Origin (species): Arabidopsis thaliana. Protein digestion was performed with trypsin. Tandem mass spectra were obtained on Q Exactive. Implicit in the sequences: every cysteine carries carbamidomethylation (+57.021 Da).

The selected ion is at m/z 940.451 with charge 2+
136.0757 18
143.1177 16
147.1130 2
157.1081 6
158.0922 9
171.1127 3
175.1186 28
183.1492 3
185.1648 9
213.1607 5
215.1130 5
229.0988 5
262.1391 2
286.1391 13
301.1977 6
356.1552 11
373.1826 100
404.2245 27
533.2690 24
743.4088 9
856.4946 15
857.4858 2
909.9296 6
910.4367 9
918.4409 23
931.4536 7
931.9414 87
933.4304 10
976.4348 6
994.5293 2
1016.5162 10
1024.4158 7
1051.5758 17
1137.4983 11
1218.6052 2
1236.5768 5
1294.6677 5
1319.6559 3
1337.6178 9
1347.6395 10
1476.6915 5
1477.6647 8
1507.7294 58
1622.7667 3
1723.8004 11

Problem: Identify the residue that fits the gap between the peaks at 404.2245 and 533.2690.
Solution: The gap comes to 129.0445. The residue that fits is glutamate (E), residue mass 129.0426.

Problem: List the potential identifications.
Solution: RTDGLTVLCMAEETAGR
Posterior probability: 99%

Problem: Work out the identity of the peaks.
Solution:
143.1177	int. GL-28
157.1081	y1-18
158.0922	y1-17
171.1127	int. GL
175.1186	y1
185.1648	int. VL-28
213.1607	int. VL
215.1130	y2-17
286.1391	int. DGL
356.1552	b3-17
373.1826	b3
404.2245	y4
533.2690	y5
743.4088	b7
856.4946	b8
931.4536	precursor-18^2+
931.9414	precursor-17^2+
1016.5162	b9
1024.4158	y9
1137.4983	y10
1218.6052	b11
1236.5768	y11
1337.6178	y12
1347.6395	b12
1476.6915	b13
1507.7294	y14
1622.7667	y15
1723.8004	y16

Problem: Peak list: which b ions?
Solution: b3, b7, b8, b9, b11, b12 and b13.

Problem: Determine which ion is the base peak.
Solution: m/z: 373.1826 | Ion: b3 | Description: the first 3 residues (RTD), charge 1+

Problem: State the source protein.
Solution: Vesicle-associated membrane protein 711 (VAMP711, O49377), residues 57 to 73.

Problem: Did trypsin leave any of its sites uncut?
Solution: missed=1; after R1.